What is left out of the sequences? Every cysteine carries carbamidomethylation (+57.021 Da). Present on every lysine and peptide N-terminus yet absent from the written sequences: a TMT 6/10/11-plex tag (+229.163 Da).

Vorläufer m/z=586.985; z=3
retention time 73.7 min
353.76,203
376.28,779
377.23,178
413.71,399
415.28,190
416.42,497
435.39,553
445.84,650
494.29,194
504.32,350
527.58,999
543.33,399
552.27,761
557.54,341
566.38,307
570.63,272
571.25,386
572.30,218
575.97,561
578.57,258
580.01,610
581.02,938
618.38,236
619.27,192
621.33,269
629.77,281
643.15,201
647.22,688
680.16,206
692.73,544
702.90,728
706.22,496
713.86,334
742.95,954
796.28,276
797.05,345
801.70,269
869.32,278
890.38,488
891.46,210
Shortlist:
1. NTFQGIYSDQK (confidence 99%)
Mods: only the fixed ones
Elemental formula: C73[13C]8H125N17[15N]2O24
Monoisotopic mass: 1757.9354 Da
Intensity explained: 41%
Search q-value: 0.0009
Organism: Mus musculus
Precursor neutral mass: 1757.933 Da
Residues the ladder does not order: N1-I6
Matched peaks: 353.76 -> y4^2+ | 376.28 -> y1 | 377.23 -> y1 isotope | 435.39 -> y5^2+ | 445.84 -> b6^2+ | 504.32 -> y2 | 527.58 -> b7^2+ | 571.25 -> b8^2+ | 581.02 -> p-H2O^3+ | 692.73 -> b10^2+ | 706.22 -> y4 | 869.32 -> y5 | 890.38 -> b6 | 891.46 -> b6 isotope

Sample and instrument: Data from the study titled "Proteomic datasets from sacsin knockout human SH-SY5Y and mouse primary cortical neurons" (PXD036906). Origin (species): Mus musculus. The sample was digested using trypsin. Fragmentation was carried out by CID. Low-resolution MS/MS; allow 0.5 m/z on fragment masses.